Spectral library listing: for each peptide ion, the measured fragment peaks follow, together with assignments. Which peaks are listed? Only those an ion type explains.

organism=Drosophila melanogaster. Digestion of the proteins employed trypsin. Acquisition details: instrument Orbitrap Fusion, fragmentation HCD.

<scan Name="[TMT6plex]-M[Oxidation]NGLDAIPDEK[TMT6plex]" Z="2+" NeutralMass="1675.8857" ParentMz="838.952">
<mz>230.170 376.275 377.205 427.250 484.271 487.307 505.318 597.355 620.345 699.387 712.382 717.397 776.380 783.419 806.950 830.482 847.418 896.503 901.519 932.508 960.502 1016.546 1108.582 1186.651 1237.624 1300.694</mz>
<intensity>55 21 4 7 8 4 51 8 3 2 55 100 10 45 95 8 11 40 20 2 6 7 12 3 2 3</intensity>
<ion>"tag ion" "y1" "b1" "b2-CH4SO" "b3-CH4SO" "y2-H2O" "y2" "b4-CH4SO" "y3" "y4-H2O" "b5-CH4SO" "y4" "b5" "b6-CH4SO" "p-CH4SO++" "y5" "b6" "b7-CH4SO" "y6" "a7" "b7" "y7" "b9-CH4SO" "y9" "b10-CH4SO" "y10"</ion>
</scan>
Certainty: 99%

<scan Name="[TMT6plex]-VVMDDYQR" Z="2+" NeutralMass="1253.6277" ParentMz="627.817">
<mz>136.076 158.092 175.119 230.170 286.151 301.244 303.177 329.239 428.307 466.241 559.348 581.268 674.375 789.402 926.404 952.465</mz>
<intensity>16 14 84 100 10 14 12 20 14 43 7 23 19 51 14 7</intensity>
<ion>"Y immonium" "y1-NH3" "y1" "tag ion" "y2-NH3" "a1" "y2" "b1" "b2" "y3" "b3" "y4" "b4" "b5" "y7" "b6"</ion>
</scan>
Certainty: 90%